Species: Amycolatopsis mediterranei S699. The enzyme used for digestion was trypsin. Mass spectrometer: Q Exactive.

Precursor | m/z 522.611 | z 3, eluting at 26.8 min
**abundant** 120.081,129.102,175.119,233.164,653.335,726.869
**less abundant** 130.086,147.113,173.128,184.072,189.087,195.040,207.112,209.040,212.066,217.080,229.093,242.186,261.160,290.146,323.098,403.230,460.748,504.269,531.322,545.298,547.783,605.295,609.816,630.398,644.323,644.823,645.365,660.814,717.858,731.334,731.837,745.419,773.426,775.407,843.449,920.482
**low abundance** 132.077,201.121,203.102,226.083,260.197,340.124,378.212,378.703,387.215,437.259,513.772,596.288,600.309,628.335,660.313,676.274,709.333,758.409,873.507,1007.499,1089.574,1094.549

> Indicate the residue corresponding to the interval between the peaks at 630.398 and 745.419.
Delta = 115.021; match: aspartate (D) (residue mass 115.027).

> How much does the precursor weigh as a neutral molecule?
Neutral mass: 1564.811 Da; formula: (m/z − 1.00728) × 3.

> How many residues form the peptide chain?
It contains 13 residues.

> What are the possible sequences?
LFSETDKDKQNLK
Probability correct: 99%

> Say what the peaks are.
147.113 = y1, 260.197 = y2, 630.398 = y5, 745.419 = y6, 873.507 = y7, 437.259 = y7 2+, 545.298 = y9 2+, 609.816 = y10 2+, 653.335 = y11 2+, 726.869 = y12 2+, 261.160 = b2, 129.102 = y1-H2O, 130.086 = y1-NH3, 242.186 = y2-H2O, 644.323 = y11-H2O 2+, 717.858 = y12-H2O 2+, 233.164 = a2, 189.087 = internal SE-CO, 217.080 = internal SE, 120.081 = imm(F), 644.823 = y11-H2O 2+ iso1
Probable co-eluting peptide: NNQDSSFQNKIDR [z=3] - 175.119 = y1, 229.093 = b2, 290.146 = y2, 403.230 = y3, 531.322 = y4, 645.365 = y5, 773.426 = y6